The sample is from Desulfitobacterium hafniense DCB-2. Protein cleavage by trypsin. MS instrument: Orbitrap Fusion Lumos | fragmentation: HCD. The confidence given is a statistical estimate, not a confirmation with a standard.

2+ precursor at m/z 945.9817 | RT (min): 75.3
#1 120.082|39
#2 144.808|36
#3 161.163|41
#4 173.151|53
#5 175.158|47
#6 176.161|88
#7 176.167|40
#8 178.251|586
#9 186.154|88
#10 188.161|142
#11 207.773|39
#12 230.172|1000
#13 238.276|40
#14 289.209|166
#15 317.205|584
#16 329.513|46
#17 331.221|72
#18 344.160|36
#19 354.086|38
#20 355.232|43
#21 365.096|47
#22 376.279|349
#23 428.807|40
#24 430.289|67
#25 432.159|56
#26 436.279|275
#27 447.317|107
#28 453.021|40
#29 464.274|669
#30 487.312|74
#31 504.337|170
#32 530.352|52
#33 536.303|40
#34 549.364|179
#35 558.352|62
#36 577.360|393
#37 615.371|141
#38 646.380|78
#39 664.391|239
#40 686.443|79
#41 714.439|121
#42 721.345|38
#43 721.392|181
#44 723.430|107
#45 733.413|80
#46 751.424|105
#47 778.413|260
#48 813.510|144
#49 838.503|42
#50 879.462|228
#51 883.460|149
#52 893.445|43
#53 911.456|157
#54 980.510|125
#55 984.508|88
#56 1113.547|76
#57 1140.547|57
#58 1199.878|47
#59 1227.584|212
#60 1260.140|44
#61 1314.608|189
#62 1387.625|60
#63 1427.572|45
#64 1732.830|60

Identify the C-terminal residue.
Lysine, K.

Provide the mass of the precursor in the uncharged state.
The neutral mass is 1889.949 Da, from (m/z − 1.00728) × 2.

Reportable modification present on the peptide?
The answer is yes: a TMT 6/10/11-plex tag on the N-terminus, carbamidomethylation on C6, carbamidomethylation on C11 and a TMT 6/10/11-plex tag on K14.

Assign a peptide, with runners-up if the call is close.
(+229.16)-SFLSSC(+57.02)TTGGC(+57.02)GAK(+229.16)
Estimated confidence: firm, 99%
Next best: none in contention

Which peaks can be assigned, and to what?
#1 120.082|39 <immonium F>
#2 144.808|36 <?>
#3 161.163|41 <?>
#4 173.151|53 <?>
#5 175.158|47 <?>
#6 176.161|88 <?>
#7 176.167|40 <?>
#8 178.251|586 <?>
#9 186.154|88 <?>
#10 188.161|142 <?>
#11 207.773|39 <?>
#12 230.172|1000 <whole tag>
#13 238.276|40 <?>
#14 289.209|166 <a1>
#15 317.205|584 <b1>
#16 329.513|46 <?>
#17 331.221|72 <?>
#18 344.160|36 <?>
#19 354.086|38 <?>
#20 355.232|43 <?>
#21 365.096|47 <?>
#22 376.279|349 <y1>
#23 428.807|40 <?>
#24 430.289|67 <y2-NH3>
#25 432.159|56 <?>
#26 436.279|275 <a2>
#27 447.317|107 <y2>
#28 453.021|40 <?>
#29 464.274|669 <b2>
#30 487.312|74 <y3-NH3>
#31 504.337|170 <y3>
#32 530.352|52 <?>
#33 536.303|40 <?>
#34 549.364|179 <a3>
#35 558.352|62 <?>
#36 577.360|393 <b3>
#37 615.371|141 <?>
#38 646.380|78 <b4-H2O>
#39 664.391|239 <b4>
#40 686.443|79 <?>
#41 714.439|121 <?>
#42 721.345|38 <?>
#43 721.392|181 <y5>
#44 723.430|107 <a5>
#45 733.413|80 <b5-H2O>
#46 751.424|105 <b5>
#47 778.413|260 <y6>
#48 813.510|144 <?>
#49 838.503|42 <?>
#50 879.462|228 <y7>
#51 883.460|149 <a6>
#52 893.445|43 <b6-H2O>
#53 911.456|157 <b6>
#54 980.510|125 <y8>
#55 984.508|88 <?>
#56 1113.547|76 <b8>
#57 1140.547|57 <y9>
#58 1199.878|47 <?>
#59 1227.584|212 <?>
#60 1260.140|44 <?>
#61 1314.608|189 <y11>
#62 1387.625|60 <b11>
#63 1427.572|45 <?>
#64 1732.830|60 <?>